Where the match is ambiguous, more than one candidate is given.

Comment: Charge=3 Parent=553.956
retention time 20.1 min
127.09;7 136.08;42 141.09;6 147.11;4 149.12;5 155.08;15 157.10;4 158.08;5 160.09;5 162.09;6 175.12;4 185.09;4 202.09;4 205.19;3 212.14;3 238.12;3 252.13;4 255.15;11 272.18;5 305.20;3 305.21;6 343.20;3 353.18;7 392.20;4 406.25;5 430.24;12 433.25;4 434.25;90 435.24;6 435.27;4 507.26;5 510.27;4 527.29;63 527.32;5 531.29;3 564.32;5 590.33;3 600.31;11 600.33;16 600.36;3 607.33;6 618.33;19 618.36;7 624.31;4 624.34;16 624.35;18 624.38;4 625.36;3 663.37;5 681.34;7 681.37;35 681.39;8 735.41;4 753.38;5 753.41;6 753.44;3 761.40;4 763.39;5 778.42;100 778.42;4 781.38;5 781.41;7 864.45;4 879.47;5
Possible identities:
#1 (itraq8)-EPSYTPGPPSAPR | confident, 99%
Formula: C67[13C]7H114N19[15N]O23
Bonds covered: 11 of 12
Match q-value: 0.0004
From protein: Titin (TTN, A0ABI8A553)
Protein positions: 31480-31492
Neutral mass: 1658.846 Da
Assigned peaks: y8 = 778.42 | b1 = 434.25 | y5 = 527.29 | Y immonium = 136.08 | y7 = 681.37 | b3 = 618.33 | y6 = 624.35 | b3-H2O = 600.33 | internal PG = 155.08 | y4 = 430.24 | y2-NH3 = 255.15 | b4 = 781.41 | internal PG-CO = 127.09 | a4 = 753.41 | y9 = 879.47 | y2 = 272.18 | b4-H2O = 763.39 | y7-H2O = 663.37 | y8-NH3 = 761.40 | b5-H2O = 864.45 | y1 = 175.12 | internal PGP = 252.13 | y5-NH3 = 510.27 | y3 = 343.20

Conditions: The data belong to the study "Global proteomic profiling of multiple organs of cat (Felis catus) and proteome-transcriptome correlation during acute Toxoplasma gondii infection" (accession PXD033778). Sample origin: Felis catus. Sample conditions: time: 7 days post-infection. Proteolysis: trypsin. Note that the instrument was TripleTOF 5600.